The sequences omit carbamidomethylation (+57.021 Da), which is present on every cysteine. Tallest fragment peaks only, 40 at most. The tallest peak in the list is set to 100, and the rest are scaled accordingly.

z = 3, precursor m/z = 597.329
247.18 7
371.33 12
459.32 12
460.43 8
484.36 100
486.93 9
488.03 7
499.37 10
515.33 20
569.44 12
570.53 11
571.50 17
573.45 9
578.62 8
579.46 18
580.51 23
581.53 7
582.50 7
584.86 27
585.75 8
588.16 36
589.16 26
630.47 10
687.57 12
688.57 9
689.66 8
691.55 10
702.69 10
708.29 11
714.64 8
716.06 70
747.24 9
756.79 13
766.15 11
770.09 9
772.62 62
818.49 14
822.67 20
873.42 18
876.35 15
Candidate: LQGGEYVAVGQVETVLK
Probability: 90%
Modifications: none
Chemical formula: C80H132N20O26
Matched intensity: 25%
Backbone bonds with an ion: 5 of 16
Neutral mass: 1788.965 Da
Order not shown by the fragments: L1-V7, G10-T14, V15-L16
Peak assignments: 873.42 = y8 | 486.93 = y9++ | 747.24 = b7 | 818.49 = b8 | 459.32 = b9++ | 716.06 = b14++ | 822.67 = b16++ | 756.79 = b15-H2O++ | 766.15 = b15++ or y15-H2O++

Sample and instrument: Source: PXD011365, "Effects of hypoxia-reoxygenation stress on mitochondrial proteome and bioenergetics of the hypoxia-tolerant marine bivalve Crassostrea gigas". Sample: Magallana gigas. Experimental condition: material: gill mitochondria; extract: phosphoprotein-enriched mitochondrial proteins. The proteins underwent trypsin digestion. Fragment tolerance: 0.5 m/z.